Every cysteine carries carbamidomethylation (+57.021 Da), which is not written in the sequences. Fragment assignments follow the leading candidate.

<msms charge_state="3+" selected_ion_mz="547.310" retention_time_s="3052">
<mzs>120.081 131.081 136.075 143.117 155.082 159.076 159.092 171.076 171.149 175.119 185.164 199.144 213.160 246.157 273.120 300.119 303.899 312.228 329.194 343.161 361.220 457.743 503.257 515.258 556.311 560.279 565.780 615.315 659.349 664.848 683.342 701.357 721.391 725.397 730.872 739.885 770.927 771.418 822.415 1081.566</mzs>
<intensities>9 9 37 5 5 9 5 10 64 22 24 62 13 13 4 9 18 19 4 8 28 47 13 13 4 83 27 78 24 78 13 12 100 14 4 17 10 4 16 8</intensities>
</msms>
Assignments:
  175.119 y1
  361.220 y3
  701.357 y6
  457.743 y8^2
  515.258 y9^2
  565.780 y10^2
  615.315 y11^2
  664.848 y12^2
  721.391 y13^2
  770.927 y14^2
  199.144 b2
  312.228 b3
  683.342 y6-H2O
  171.149 a2
  185.164 internal VI-CO
  213.160 internal VI
ID: VVIVVTDGRPQDSVR
Probability correct: 99%
Chemical formula: C70H122N22O23
Calculated monoisotopic mass: 1638.9053 Da
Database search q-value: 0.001
Measured neutral mass: 1638.908 Da

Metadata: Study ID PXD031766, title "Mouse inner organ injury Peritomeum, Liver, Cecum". The sample is from Mus musculus. The study asks how internal organs heal injuries, tracing preexisting extracellular matrix labeled with NHS-biotin (EZ-LINK) on the mesothelial surface of peritoneum, liver and cecum. Twenty-four hours after injury at a site distant from the label, labeled matrix from the original patch and from the wound was pulled down and analysed by proteomics to compare organ-specific matrix composition. Sample conditions: strain: C57BL/6J; genotype: wild type; material: peritoneum; site: distant wound; treatment: surface matrix labeling with NHS-biotin and distant injury; time: 24 hours post injury; extract: streptavidin pulldown of biotin-labeled matrix. The proteins underwent trypsin digestion. Instrument used: Q Exactive HF. Fragmentation used: HCD.